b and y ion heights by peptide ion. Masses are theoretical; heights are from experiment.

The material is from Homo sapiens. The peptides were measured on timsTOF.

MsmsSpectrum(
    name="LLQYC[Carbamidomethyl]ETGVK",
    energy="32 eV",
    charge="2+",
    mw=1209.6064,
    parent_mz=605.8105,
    mass=np.array([303.20,355.23,404.25,533.29,693.32,856.39,984.45,1064.51,1097.53]),
    i=np.array([31,42,34,63,22,82,100,45,25]),
    ann=["y(3)+","b(3)+","y(4)+","y(5)+","y(6)+","y(7)+","y(8)+","b(9)+","y(9)+"]
)

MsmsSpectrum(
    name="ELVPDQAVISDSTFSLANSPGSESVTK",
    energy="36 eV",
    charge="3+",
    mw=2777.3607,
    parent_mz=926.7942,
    mass=np.array([342.20,434.26,554.28,638.82,682.34,804.41,852.45,891.44,1005.48,1013.50,1076.52,1113.05,1254.62,1276.64,1502.74]),
    i=np.array([30,30,53,55,32,51,58,100,16,32,47,28,61,21,11]),
    ann=["b(3)+","y(4)+","b(5)+","y(13)++","b(6)+","y(8)+","b(8)+","y(9)+","y(10)+","y(20)++","y(11)+","y(22)++","b(12)+","y(13)+","b(14)+"]
)

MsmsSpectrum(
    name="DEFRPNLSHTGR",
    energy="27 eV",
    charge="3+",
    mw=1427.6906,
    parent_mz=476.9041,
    mass=np.array([235.63,279.14,333.19,380.17,436.72,441.23,470.25,519.28,548.25,557.28,592.82,645.30,657.34,670.36,759.34,872.43,881.46,959.46]),
    i=np.array([100,70,48,64,98,77,76,74,22,36,66,36,50,27,61,40,17,22]),
    ann=["y(4)++","y(5)++","y(3)+","b(6)++","b(7)++","y(8)++","y(4)+","y(9)++","b(4)+","y(5)+","y(10)++","b(5)+","y(11)++","y(6)+","b(6)+","b(7)+","y(8)+","b(8)+"]
)

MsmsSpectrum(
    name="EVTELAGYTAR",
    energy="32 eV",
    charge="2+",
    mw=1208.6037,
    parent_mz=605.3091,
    mass=np.array([229.12,330.17,459.21,510.27,567.29,638.33,643.33,751.41,863.41,880.45,964.46,981.50]),
    i=np.array([56,23,43,62,89,100,52,35,61,65,45,80]),
    ann=["b(2)+","b(3)+","b(4)+","y(4)+","y(5)+","y(6)+","b(6)+","y(7)+","b(8)+","y(8)+","b(9)+","y(9)+"]
)

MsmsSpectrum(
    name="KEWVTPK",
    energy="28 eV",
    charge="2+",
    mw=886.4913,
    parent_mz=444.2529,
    mass=np.array([244.17,258.14,345.21,444.22,444.28,543.29,630.36,644.34,741.39,759.40]),
    i=np.array([44,32,38,23,17,23,100,41,16,76]),
    ann=["y(2)+","b(2)+","y(3)+","b(3)+","y(4)+","b(4)+","y(5)+","b(5)+","b(6)+","y(6)+"]
)

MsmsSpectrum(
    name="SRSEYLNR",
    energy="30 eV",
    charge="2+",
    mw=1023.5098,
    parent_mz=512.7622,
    mass=np.array([244.14,402.25,460.22,565.31,623.28,694.35,736.36,781.38,850.41]),
    i=np.array([29,17,20,14,100,42,28,16,19]),
    ann=["b(2)+","y(3)+","b(4)+","y(4)+","b(5)+","y(5)+","b(6)+","y(6)+","b(7)+"]
)

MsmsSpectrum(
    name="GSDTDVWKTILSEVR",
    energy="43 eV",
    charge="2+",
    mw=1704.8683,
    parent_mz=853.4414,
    mass=np.array([490.26,603.35,716.43,1103.54,1216.62,1303.65,1432.70]),
    i=np.array([75,33,53,91,100,60,55]),
    ann=["y(4)+","y(5)+","y(6)+","b(10)+","b(11)+","b(12)+","b(13)+"]
)

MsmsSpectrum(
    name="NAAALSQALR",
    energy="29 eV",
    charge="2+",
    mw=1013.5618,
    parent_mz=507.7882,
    mass=np.array([328.16,487.30,574.33,687.41,758.45,829.49]),
    i=np.array([79,65,54,100,24,35]),
    ann=["b(4)+","y(4)+","y(5)+","y(6)+","y(7)+","y(8)+"]
)

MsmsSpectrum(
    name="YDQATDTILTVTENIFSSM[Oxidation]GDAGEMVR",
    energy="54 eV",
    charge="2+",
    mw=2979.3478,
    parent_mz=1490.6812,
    mass=np.array([405.23,478.19,591.29,662.33,795.32,834.38,908.40,1021.48,1122.53,1155.48,1302.55,1322.65,1678.82]),
    i=np.array([41,38,100,73,56,48,85,37,34,21,28,24,33]),
    ann=["y(3)+","b(4)+","y(5)+","y(6)+","b(7)+","y(8)+","b(8)+","b(9)+","b(10)+","y(11)+","y(12)+","b(12)+","b(15)+"]
)

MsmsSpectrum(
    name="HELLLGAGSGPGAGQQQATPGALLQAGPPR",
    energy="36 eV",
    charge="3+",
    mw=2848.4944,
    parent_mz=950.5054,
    mass=np.array([267.11,272.17,369.22,380.19,426.25,426.26,493.28,497.28,538.81,580.81,589.34,606.36,624.86,625.34,663.38,673.35,688.89,734.42,737.38,738.43,752.92,791.44,801.41,836.92,845.46,851.51,878.47,880.97,887.45,922.55,935.49,935.97,958.01,979.57,986.52,1000.00,1056.55,1058.55,1076.62,1089.57,1094.07,1113.09,1122.58,1160.61,1177.67,1212.64,1217.63,1241.15,1248.71,1292.20,1345.69,1376.76,1473.74,1601.80,1672.84,1689.90]),
    i=np.array([41,26,28,23,19,57,45,50,81,55,11,25,30,17,17,32,21,39,100,71,26,23,46,29,41,28,27,28,55,28,17,25,22,39,37,52,21,31,52,17,39,35,38,29,26,63,14,28,17,32,19,18,25,22,37,22]),
    ann=["b(2)+","y(2)+","y(3)+","b(3)+","y(4)+","y(8)++","b(4)+","y(5)+","y(11)++","b(13)++","y(12)++","b(5)+","y(13)++","y(6)+","b(6)+","b(15)++","y(14)++","b(7)+","b(16)++","y(7)+","y(15)++","b(8)+","b(17)++","b(18)++","y(17)++","y(8)+","b(9)+","y(18)++","b(19)++","y(9)+","b(10)+","b(20)++","y(20)++","y(10)+","y(21)++","b(22)++","b(23)++","y(23)++","y(11)+","b(12)+","y(24)++","b(24)++","y(25)++","b(13)+","y(12)+","b(26)++","b(14)+","b(27)++","y(13)+","y(28)++","b(15)+","y(14)+","b(16)+","b(17)+","b(18)+","y(17)+"]
)

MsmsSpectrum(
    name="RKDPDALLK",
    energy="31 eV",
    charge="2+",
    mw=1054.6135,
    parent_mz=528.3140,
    mass=np.array([260.20,373.28,400.23,444.32,497.28,612.31,656.40,683.35,771.42,796.43,899.52,909.52]),
    i=np.array([27,42,29,36,29,38,34,20,12,100,14,53]),
    ann=["y(2)+","y(3)+","b(3)+","y(4)+","b(4)+","b(5)+","y(6)+","b(6)+","y(7)+","b(7)+","y(8)+","b(8)+"]
)

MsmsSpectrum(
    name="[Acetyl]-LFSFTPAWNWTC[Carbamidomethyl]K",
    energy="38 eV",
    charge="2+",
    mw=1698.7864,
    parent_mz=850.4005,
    mass=np.array([303.17,307.14,390.20,408.19,537.27,594.27,638.32,708.31,806.41,894.39,965.43,1062.48,1163.53,1292.61,1310.60,1397.63]),
    i=np.array([22,39,100,48,32,20,31,39,17,30,28,38,14,26,39,43]),
    ann=["b(2)+","y(2)+","b(3)+","y(3)+","b(4)+","y(4)+","b(5)+","y(5)+","b(7)+","y(6)+","y(7)+","y(8)+","y(9)+","b(10)+","y(10)+","y(11)+"]
)